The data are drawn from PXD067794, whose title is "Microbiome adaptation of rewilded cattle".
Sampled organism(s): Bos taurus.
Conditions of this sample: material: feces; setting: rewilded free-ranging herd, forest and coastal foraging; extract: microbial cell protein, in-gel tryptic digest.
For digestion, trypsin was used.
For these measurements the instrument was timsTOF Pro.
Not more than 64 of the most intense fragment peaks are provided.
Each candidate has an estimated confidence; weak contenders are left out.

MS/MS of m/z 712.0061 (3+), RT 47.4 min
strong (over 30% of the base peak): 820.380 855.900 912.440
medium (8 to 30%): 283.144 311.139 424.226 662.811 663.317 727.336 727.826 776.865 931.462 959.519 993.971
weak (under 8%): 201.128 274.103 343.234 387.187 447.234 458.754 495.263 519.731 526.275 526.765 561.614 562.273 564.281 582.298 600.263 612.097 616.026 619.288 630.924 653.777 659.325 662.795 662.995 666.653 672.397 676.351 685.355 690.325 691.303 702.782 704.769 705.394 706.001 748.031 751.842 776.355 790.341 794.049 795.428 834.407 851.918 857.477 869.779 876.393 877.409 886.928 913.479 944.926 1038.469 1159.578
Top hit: FYLASVESADFKNAAEESR
Estimated confidence: secure
Modified residues: none | Calculated mass: 2133.0015 Da | Intensity explained: 67% | Bond coverage: 9 of 18 | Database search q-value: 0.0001
Peak labels: 912.440 y17++, 855.900 y16++, 820.380 y15++, 311.139 b2, 283.144 a2, 424.226 b3, 776.865 y14++, 993.971 y18++, 727.336 y13++, 663.317 y12++ isotope, 662.811 y12++, 619.288 y11++, 706.001 p-H2O+++, 387.187 internal ASVE, 495.263 b4, 274.103 internal SAD, 582.298 b5, 564.281 b5-H2O, 776.355 y7